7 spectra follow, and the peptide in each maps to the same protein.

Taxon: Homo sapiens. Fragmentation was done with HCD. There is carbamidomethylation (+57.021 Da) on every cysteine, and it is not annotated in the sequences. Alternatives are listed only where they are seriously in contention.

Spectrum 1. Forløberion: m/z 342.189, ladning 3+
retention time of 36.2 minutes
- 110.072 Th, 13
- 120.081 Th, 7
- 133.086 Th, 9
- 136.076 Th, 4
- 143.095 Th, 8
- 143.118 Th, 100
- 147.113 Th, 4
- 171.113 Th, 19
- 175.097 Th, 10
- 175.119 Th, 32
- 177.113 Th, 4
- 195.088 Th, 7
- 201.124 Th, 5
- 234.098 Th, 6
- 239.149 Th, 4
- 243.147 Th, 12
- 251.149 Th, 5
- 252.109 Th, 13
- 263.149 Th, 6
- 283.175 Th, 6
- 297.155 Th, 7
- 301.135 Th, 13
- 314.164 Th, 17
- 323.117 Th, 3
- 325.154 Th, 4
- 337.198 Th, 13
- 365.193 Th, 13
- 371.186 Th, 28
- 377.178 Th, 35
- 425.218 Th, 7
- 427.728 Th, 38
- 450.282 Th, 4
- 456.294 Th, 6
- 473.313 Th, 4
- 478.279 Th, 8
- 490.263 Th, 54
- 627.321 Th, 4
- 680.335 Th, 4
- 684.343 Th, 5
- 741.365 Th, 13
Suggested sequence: GILGGHLSDR
Reliability: confident
Competing matches: n/a
Fragment assignments: 110.072 imm H; 143.118 a2; 171.113 b2; 175.119 y1; 195.088 int GH; 201.124 int LS; 251.149 int HL; 252.109 int GGH; 314.164 y5++; 365.193 int LGGH; 371.186 y7++; 377.178 y3; 427.728 y8++; 490.263 y4; 627.321 y5; 684.343 y6; 741.365 y7

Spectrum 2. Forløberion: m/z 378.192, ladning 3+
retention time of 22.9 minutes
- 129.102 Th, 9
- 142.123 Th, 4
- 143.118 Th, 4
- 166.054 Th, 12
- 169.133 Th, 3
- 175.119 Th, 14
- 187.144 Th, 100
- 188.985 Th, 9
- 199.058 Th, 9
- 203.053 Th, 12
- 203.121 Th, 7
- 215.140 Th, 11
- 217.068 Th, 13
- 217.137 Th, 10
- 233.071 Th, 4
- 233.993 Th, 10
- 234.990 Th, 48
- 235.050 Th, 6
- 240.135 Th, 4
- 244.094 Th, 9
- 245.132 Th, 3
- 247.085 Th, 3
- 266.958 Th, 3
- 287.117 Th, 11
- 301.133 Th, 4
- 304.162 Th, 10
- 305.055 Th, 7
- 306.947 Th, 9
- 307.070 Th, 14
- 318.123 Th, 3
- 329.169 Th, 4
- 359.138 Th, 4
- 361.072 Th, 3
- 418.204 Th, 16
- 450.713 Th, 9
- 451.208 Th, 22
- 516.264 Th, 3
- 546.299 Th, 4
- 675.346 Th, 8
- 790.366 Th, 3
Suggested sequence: TIQDEKNER
Reliability: confident
Competing matches: n/a
Fragment assignments: 175.119 y1; 187.144 a2; 215.140 b2; 244.094 int QD; 304.162 y2; 329.169 y5-H2O++; 418.204 y3; 450.713 y7-H2O++; 451.208 y7-NH3++; 516.264 y8++; 546.299 y4; 675.346 y5; 790.366 y6

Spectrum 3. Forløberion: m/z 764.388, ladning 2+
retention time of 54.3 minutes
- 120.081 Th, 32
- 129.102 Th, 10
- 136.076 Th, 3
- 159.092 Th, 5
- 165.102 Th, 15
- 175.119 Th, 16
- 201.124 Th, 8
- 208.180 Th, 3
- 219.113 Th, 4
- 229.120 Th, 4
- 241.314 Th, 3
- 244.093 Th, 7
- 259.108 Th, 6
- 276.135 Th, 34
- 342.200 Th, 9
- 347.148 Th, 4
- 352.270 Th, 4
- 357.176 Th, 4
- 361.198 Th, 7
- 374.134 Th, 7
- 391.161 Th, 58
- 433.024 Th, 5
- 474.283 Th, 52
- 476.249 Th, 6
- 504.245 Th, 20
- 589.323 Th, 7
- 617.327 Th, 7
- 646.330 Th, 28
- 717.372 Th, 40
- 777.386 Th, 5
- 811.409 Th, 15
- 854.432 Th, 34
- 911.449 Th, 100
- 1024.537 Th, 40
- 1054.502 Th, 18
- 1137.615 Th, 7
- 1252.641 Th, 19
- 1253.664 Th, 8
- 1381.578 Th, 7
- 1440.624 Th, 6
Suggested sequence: FQDLLGHAGDLWR
Reliability: confident
Competing matches: n/a
Fragment assignments: 120.081 imm F; 159.092 imm W; 175.119 y1; 201.124 int DL-CO; 229.120 int DL; 244.093 int QD; 259.108 b2-NH3; 276.135 b2; 342.200 int DLL; 357.176 int QDL; 361.198 y2; 374.134 b3-NH3; 391.161 b3; 474.283 y3; 476.249 a4; 504.245 b4; 617.327 b5; 646.330 y5; 717.372 y6; 811.409 b7; 854.432 y7; 911.449 y8; 1024.537 y9; 1054.502 b10; 1137.615 y10; 1252.641 y11

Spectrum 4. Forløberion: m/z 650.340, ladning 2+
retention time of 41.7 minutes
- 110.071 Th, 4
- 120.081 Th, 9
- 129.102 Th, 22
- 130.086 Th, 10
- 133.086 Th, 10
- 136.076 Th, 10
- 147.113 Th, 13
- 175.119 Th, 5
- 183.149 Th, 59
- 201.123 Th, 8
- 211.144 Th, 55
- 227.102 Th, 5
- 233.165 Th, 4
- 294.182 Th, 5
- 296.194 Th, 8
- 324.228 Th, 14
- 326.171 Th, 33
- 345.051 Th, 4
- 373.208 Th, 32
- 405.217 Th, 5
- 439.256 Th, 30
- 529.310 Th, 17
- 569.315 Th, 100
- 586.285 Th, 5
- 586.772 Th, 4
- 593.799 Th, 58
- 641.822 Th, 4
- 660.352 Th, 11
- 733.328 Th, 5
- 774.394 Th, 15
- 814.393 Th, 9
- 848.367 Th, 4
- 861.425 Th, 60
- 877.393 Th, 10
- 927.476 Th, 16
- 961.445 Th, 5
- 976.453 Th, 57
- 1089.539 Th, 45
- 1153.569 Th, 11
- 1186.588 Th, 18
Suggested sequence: IPLDSNMRPEK
Reliability: confident
Competing matches: n/a
Fragment assignments: 129.102 y1-H2O; 130.086 y1-NH3; 147.113 y1; 183.149 a2; 211.144 b2; 227.102 int PE; 324.228 b3; 326.171 int PLD; 373.208 y3; 439.256 b4; 529.310 y4; 593.799 y10++; 641.822 p-NH3++; 660.352 y5; 774.394 y6; 861.425 y7; 927.476 b8; 976.453 y8; 1089.539 y9; 1153.569 b10; 1186.588 y10

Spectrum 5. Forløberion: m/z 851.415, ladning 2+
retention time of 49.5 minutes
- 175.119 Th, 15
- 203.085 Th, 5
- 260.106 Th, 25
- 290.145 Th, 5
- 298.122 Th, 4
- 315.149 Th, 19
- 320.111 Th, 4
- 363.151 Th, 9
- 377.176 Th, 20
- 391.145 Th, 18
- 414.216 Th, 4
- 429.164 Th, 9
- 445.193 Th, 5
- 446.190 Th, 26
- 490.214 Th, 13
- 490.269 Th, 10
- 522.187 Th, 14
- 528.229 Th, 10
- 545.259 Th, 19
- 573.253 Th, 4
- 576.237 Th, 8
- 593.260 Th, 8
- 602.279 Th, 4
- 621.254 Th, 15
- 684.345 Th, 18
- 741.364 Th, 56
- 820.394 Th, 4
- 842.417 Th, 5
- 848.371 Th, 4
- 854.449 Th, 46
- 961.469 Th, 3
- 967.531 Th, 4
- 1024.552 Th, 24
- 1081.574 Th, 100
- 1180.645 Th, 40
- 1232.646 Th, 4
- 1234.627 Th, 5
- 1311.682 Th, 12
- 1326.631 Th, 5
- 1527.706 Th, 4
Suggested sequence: MAGMMVGGILGGHLSDR
Reliability: confident
Competing matches: n/a
Fragment assignments: 175.119 y1; 203.085 b2; 260.106 b3; 290.145 y2; 320.111 int GMM; 363.151 a4; 377.176 y3; 391.145 b4; 490.269 y4; 522.187 b5; 593.260 a6; 621.254 b6; 684.345 y6; 741.364 y7; 842.417 p-H2O++; 848.371 b9; 854.449 y8; 961.469 b10; 967.531 y9; 1024.552 y10; 1081.574 y11; 1180.645 y12; 1311.682 y13; 1527.706 b16

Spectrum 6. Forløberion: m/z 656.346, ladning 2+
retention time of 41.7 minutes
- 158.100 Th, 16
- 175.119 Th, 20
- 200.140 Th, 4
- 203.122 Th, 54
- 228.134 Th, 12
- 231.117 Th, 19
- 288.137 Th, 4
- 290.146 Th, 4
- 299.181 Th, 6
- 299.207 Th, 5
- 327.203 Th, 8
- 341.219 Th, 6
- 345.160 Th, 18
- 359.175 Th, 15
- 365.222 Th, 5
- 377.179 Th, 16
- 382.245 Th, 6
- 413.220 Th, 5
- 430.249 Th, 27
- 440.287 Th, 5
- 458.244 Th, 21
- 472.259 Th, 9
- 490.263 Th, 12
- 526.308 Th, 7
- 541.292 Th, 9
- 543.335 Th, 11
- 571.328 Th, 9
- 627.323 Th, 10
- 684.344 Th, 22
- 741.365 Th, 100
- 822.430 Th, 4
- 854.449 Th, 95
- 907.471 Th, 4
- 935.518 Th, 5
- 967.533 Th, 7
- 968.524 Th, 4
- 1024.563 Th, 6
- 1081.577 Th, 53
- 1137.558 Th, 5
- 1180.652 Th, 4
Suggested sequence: MVGGILGGHLSDR
Reliability: confident
Competing matches: n/a
Fragment assignments: 175.119 y1; 203.122 a2; 228.134 int GGI; 231.117 b2; 288.137 b3; 290.146 y2; 327.203 int VGGI; 341.219 int GGIL; 345.160 b4; 377.179 y3; 430.249 a5; 458.244 b5; 490.263 y4; 541.292 y11++; 543.335 a6; 571.328 b6; 627.323 y5; 684.344 y6; 741.365 y7; 822.430 b9; 854.449 y8; 935.518 b10; 967.533 y9; 1024.563 y10; 1081.577 y11; 1180.652 y12

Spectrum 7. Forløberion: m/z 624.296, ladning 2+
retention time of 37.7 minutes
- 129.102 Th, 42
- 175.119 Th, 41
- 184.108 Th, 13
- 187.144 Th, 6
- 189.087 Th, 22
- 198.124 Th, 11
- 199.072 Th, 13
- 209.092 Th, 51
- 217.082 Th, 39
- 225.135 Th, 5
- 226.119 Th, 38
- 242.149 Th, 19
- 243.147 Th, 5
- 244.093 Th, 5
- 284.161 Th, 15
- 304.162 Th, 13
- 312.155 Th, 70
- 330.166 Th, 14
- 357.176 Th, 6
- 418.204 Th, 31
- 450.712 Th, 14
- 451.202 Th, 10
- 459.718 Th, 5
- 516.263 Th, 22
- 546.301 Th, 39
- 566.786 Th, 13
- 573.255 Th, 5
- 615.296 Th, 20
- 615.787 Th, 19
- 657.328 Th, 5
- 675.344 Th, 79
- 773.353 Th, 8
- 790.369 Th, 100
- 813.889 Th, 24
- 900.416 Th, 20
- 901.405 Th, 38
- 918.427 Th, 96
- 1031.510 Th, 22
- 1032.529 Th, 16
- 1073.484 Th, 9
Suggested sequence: DTIQDEKNER
Reliability: confident
Competing matches: n/a
Fragment assignments: 175.119 y1; 189.087 a2; 199.072 b2-H2O; 217.082 b2; 242.149 int IQ; 243.147 int KN; 244.093 int QD; 304.162 y2; 312.155 b3-H2O; 330.166 b3; 357.176 int IQD; 418.204 y3; 450.712 y7-H2O++; 451.202 y7-NH3++; 459.718 y7++; 516.263 y8++; 546.301 y4; 566.786 y9++; 573.255 b5; 615.296 p-H2O++; 615.787 p-NH3++; 657.328 y5-H2O; 675.344 y5; 773.353 y6-NH3; 790.369 y6; 900.416 y7-H2O; 901.405 y7-NH3; 918.427 y7; 1031.510 y8; 1073.484 b9

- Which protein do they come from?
  Organic anion transporter 7 (SLC22A9, Q8IVM8).

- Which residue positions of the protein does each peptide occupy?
  FQDLLGHAGDLWR (3-15), IPLDSNMRPEK (77-87), MAGMMVGGILGGHLSDR (153-169), MVGGILGGHLSDR (157-169), GILGGHLSDR (160-169), DTIQDEKNER (526-535), TIQDEKNER (527-535).

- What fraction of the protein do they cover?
  covered=51; length=553 residues; coverage=9%